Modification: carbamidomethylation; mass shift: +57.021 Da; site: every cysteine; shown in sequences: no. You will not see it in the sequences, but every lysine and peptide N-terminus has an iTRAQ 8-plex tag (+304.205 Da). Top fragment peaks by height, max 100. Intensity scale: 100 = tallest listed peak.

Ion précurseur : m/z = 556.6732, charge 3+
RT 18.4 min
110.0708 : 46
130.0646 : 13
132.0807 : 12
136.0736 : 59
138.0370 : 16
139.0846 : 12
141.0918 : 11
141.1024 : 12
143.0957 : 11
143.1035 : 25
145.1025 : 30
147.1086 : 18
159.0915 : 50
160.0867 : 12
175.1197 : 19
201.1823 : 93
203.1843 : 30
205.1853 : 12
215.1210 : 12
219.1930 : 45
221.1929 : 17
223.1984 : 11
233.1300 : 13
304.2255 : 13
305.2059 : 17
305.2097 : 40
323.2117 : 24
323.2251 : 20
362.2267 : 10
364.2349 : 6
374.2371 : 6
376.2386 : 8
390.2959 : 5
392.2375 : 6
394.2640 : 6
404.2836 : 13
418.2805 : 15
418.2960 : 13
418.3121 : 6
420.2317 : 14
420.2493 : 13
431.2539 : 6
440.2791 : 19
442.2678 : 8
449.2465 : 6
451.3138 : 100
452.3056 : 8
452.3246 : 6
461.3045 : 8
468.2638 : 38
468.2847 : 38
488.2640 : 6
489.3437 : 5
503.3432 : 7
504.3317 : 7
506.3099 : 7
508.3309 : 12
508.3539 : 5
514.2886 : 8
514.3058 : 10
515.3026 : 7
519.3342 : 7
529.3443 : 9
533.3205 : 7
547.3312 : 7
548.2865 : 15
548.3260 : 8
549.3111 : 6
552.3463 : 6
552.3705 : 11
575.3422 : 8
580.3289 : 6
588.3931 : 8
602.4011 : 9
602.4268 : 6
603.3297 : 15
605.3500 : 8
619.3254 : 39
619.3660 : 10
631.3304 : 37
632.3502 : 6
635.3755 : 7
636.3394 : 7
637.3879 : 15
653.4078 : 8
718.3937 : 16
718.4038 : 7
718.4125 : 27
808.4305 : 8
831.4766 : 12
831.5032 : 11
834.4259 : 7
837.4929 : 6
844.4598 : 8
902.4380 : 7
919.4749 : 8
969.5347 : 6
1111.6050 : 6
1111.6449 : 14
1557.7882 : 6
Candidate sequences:
#1 DQAVLLATTK (90%)
Modified residues: only the fixed ones | Mass error: -6.1 ppm | Bonds covered: 8 of 9 | Order not shown by the fragments: L6-A7
Fragment annotation:
305.2097: cleaved tag
392.2375: a1
420.2317: b1
451.3138: y1
548.2865: b2
552.3463: y8-NH3²⁺
552.3705: y2
619.3254: b3
653.4078: y3
718.4038: b4
831.4766: b5

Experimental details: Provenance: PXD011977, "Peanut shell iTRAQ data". Sample organism: Arachis hypogaea. Recorded for this sample: run type: fraction series; material: shell; extract: high-pH reversed-phase peptide fraction; itraq channels: mixed treatment conditions. The proteins were cleaved with trypsin. Instrument used: TripleTOF 5600.